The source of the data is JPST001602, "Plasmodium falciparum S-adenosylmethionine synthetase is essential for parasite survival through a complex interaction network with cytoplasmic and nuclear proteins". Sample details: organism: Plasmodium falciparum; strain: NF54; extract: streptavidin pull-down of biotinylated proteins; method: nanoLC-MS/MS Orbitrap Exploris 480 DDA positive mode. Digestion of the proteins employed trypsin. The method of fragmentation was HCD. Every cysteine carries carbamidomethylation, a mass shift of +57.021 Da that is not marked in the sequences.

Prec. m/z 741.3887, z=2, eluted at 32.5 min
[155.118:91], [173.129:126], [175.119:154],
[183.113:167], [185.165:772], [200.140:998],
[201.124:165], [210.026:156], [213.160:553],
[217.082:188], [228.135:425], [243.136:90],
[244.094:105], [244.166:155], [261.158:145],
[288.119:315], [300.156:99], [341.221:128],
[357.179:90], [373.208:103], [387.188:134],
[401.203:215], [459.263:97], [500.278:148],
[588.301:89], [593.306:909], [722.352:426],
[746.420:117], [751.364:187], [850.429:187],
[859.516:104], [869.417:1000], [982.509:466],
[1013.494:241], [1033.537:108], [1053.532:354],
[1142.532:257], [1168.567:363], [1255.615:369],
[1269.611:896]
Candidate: IVTDALFEPTYGR (confidence 99%)
Calculated mass: 1480.7562 Da; Precursor error: +4.5 ppm; Intensity explained: 64%; Backbone bonds with an ion: 8 of 12; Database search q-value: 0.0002; Neutral mass: 1480.763 Da
Ions assigned: 175.119 = y1 +R, 593.306 = y5, 722.352 = y6 +E, 869.417 = y7 +F, 982.509 = y8 +L, 1053.532 = y9 +A, 1168.567 = y10 +D, 1269.611 = y11 +T, 213.160 = b2 +IV, 500.278 = b5 +TDA, 185.165 = a2, 173.129 = internal VT-CO, 183.113 = internal VT-H2O, 201.124 = internal VT, 217.082 = internal TD, 288.119 = internal TDA, 300.156 = internal DAL, 387.188 = internal VTDA, 401.203 = internal TDAL
Likely also present: NILEYVYETNPK (2+), giving 228.135 = b2, 244.166 = y2, 341.221 = b3, 588.301 = y5, 751.364 = y6, 850.429 = y7, 1013.494 = y8, 1142.532 = y9